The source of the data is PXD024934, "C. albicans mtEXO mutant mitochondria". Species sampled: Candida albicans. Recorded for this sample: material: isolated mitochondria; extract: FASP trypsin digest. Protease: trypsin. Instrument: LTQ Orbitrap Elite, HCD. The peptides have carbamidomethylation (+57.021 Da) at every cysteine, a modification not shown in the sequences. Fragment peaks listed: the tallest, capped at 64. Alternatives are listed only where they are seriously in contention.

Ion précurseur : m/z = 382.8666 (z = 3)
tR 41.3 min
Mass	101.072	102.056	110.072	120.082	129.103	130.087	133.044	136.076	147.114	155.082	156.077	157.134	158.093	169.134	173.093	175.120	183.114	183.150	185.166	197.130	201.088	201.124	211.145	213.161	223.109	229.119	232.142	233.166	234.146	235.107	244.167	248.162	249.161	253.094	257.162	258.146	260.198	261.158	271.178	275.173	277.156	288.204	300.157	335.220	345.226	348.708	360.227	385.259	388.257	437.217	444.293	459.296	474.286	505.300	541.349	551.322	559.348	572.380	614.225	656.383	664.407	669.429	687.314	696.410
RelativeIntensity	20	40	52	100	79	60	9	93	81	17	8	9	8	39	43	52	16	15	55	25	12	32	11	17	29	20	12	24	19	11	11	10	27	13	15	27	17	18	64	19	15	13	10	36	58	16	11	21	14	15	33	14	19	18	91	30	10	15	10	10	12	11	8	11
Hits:
1. AESYHDLAIK - firm
Modified residues: none
Intensity explained: 31%
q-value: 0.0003
Organism: Candida albicans
Observed mass: 1145.578 Da
Order taken from the database: A1-E2, S3-Y4, D6-A8
What each peak is: 147.114 is y(1), 260.198 is y(2), 559.348 is y(5), 696.410 is y(6), 348.708 is y(6)^2, 201.088 is b(2), 129.103 is y(1)-H2O, 130.087 is y(1)-NH3, 173.093 is a(2), 300.157 is int(DLA), 437.217 is int(HDLA), 102.056 is immonium E, 110.072 is immonium H, 136.076 is immonium Y